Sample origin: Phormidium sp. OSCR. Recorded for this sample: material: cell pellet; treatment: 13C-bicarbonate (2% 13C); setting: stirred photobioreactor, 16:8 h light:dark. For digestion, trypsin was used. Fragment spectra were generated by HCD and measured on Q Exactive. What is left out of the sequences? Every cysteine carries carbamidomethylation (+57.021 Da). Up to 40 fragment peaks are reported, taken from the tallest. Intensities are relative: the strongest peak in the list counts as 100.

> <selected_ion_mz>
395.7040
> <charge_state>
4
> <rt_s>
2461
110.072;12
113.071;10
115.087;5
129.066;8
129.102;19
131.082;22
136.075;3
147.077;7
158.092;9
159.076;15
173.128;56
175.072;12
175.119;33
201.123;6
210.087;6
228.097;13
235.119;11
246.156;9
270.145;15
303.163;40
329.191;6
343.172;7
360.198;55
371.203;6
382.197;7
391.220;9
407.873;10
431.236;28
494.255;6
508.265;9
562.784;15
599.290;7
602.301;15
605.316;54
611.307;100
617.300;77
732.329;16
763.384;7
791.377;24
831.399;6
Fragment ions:
ion	m/z
y1	175.119
y2	246.156
y4	360.198
y5	431.236
y7	617.300
y8	732.329
y9	831.399
y10(2+)	494.255
y11(2+)	562.784
y12(2+)	611.307
y12(3+)	407.873
b2	159.076
y1-17	158.092
y4-17	343.172
y7-18	599.290
b3-18	228.097
a2	131.082
int. AG	129.066
int. SS-28	147.077
int. SI-28	173.128
int. SS	175.072
int. SI	201.123
int. PH	235.119
int. RVN[+0.9840]	371.203
int. PHR	391.220
int. HRVN[+0.9840]	508.265
int. PHRVN[+0.9840]	605.316
Imm-H	110.072
Peptide matches:
* ASSIPHRVN[+0.9840]GEAGGAR (confidence 99%)
Chemical formula: C64H106N24O23
Monoisotopic mass: 1578.7863 Da
Precursor error: +0.4 ppm
Matched intensity: 80%
Neutral mass: 1578.787 Da